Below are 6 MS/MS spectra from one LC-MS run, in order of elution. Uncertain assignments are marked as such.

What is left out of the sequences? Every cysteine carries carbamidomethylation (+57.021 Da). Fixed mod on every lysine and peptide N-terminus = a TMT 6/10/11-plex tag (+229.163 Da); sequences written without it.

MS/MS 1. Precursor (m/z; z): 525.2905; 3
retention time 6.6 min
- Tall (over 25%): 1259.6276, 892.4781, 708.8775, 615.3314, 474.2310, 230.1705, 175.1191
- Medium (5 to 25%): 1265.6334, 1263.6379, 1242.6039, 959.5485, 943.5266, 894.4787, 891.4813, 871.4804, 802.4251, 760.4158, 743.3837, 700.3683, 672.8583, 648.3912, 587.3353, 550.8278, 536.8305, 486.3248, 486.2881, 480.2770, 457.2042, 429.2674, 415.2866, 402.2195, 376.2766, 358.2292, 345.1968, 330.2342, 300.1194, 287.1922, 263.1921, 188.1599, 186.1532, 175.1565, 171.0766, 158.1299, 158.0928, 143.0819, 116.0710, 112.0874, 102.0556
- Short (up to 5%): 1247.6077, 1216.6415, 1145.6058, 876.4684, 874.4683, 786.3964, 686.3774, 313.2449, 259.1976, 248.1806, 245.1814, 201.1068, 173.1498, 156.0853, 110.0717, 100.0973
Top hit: GAAGEAGKP(ox)GER
Conf.: 70%
Lower-ranked matches: none of these (prob. 30%)
Observed mass: 1572.850 Da
Peaks accounted for: 102.0556 (imm(E)), 112.0874 (imm(R-NH3)), 158.0928 (y(1)-NH3), 175.1191 (y(1)), 230.1705 (intact tag), 259.1976 (a(1)), 287.1922 (b(1)), 300.1194 (int(P(ox)GE)), 330.2342 (a(2)), 358.2292 (b(2)), 429.2674 (b(3)), 457.2042 (y(4)-NH3), 474.2310 (y(4)), 480.2770 (y(7)++), 486.2881 (b(4)), 486.3248 (int(AGK)), 550.8278 (b(8)++), 587.3353 (a(5)), 615.3314 (b(5)), 743.3837 (b(7)), 871.4804 (y(6)-NH3), 959.5485 (y(7)), 1145.6058 (y(9)), 1216.6415 (y(10))

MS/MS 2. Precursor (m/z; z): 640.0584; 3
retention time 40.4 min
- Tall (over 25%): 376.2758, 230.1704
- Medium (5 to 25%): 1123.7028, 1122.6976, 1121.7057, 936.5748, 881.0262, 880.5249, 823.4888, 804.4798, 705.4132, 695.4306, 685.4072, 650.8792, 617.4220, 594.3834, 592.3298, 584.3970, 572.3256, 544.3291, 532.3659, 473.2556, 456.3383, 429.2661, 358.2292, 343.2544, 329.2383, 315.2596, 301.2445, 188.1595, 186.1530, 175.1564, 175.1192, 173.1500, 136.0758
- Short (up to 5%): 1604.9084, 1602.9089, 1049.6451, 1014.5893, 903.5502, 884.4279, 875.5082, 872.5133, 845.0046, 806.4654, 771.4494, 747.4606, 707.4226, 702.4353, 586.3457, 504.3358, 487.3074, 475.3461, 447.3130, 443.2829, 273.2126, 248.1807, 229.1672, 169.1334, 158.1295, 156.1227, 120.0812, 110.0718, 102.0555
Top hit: VNELKEELQK selected as M+1
Conf.: 99%
Lower-ranked matches: none
Backbone bonds with an ion: 8 of 9; Observed mass: 1917.153 Da (M+1 peak); Residues whose order the peaks leave open: none
Peaks accounted for: 102.0555 (imm(E)), 230.1704 (intact tag), 301.2445 (a(1)), 329.2383 (b(1)), 376.2758 (y(1)), 443.2829 (b(2)), 487.3074 (y(2)-NH3), 504.3358 (y(2)), 544.3291 (a(3)), 572.3256 (b(3)), 617.4220 (y(3)), 650.8792 (b(7)++), 685.4072 (b(4)), 707.4226 (b(8)++), 771.4494 (b(9)++), 875.5082 (y(5))

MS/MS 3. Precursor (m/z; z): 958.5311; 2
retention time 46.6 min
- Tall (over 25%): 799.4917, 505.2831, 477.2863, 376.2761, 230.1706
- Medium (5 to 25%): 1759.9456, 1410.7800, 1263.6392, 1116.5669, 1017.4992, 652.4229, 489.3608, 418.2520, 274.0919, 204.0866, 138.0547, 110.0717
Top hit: STSPAESQVFYLK selected as M+1
Conf.: 99%
Lower-ranked matches: none
Backbone bonds with an ion: 7 of 12; Observed mass: 1915.048 Da (M+1 peak); Residues whose order the peaks leave open: S1-T2, P4-Q8
Peaks accounted for: 230.1706 (intact tag), 376.2761 (y(1)), 418.2520 (b(2)), 477.2863 (a(3)), 489.3608 (y(2)), 505.2831 (b(3)), 652.4229 (y(3)), 799.4917 (y(4)), 1017.4992 (b(8)), 1116.5669 (b(9)), 1263.6392 (b(10)), 1410.7800 (y(10))

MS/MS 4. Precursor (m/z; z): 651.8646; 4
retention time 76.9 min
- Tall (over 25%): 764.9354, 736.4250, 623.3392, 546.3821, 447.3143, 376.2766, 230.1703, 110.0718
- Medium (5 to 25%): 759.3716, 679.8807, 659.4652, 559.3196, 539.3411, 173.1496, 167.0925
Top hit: VEDADKELLGHMM(ox)IVAK selected as M+2
Conf.: 55%
Lower-ranked matches: VEDADKELLGHM(ox)MIVAK selected as M+2 (prob. 35%); VEDADKELLGH(ox)MMIVAK selected as M+2 (prob. 10%)
Observed mass: 2603.429 Da (M+2 peak)
Peaks accounted for, assuming the first: 110.0718 (imm(H)), 230.1703 (intact tag), 376.2766 (y(1)), 447.3143 (y(2)), 546.3821 (y(3)), 623.3392 (b(7)++), 659.4652 (y(4)), 679.8807 (b(8)++), 736.4250 (b(9)++), 759.3716 (b(5)), 764.9354 (b(10)++)

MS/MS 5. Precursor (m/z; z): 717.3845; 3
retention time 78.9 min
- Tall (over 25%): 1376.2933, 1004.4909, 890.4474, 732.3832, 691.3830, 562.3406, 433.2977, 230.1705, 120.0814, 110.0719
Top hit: LEEMTGNVELLEEGK selected as M+1
Conf.: 90%
Lower-ranked matches: none
Backbone bonds with an ion: 6 of 14; Observed mass: 2149.132 Da (M+1 peak); Residues whose order the peaks leave open: L1-M4, T5-G6, V8-L11, G14-K15
Peaks accounted for: 230.1705 (intact tag), 433.2977 (y(2)), 562.3406 (y(3)), 691.3830 (y(4)), 732.3832 (b(4)), 890.4474 (b(6)), 1004.4909 (b(7))

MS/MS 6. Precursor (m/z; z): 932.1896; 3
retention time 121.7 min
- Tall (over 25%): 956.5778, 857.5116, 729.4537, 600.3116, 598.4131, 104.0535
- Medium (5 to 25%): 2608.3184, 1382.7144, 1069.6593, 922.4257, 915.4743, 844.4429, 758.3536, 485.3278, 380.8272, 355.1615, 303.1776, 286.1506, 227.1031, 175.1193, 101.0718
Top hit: AALIMQVLQLTPEQIAMLPAEQR selected as M+1
Conf.: 99%
Lower-ranked matches: none
Backbone bonds with an ion: 12 of 22; Observed mass: 2793.547 Da (M+1 peak); Residues whose order the peaks leave open: A1-L3, Q9-T11, P12-I15, M17-L18, P19-E21
Peaks accounted for: 101.0718 (imm(Q)), 104.0535 (imm(M)), 175.1193 (y(1)), 227.1031 (int(PE)), 286.1506 (y(2)-NH3), 303.1776 (y(2)), 355.1615 (int(PEQ)), 485.3278 (b(3)), 598.4131 (b(4)), 600.3116 (y(5)), 729.4537 (b(5)), 844.4429 (y(7)), 857.5116 (b(6)), 915.4743 (y(8)), 956.5778 (b(7)), 1069.6593 (b(8)), 1382.7144 (y(12))

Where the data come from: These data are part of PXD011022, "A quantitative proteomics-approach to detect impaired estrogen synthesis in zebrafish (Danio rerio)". Sampled organism(s): Danio rerio. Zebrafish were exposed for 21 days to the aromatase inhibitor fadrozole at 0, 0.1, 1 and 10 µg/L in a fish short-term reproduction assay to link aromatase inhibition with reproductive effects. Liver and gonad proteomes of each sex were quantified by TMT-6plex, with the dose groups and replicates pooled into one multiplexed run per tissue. Recorded for this sample: material: testis; time: 21 days exposure. Protein digestion was performed with trypsin. Which instrument? Q Exactive.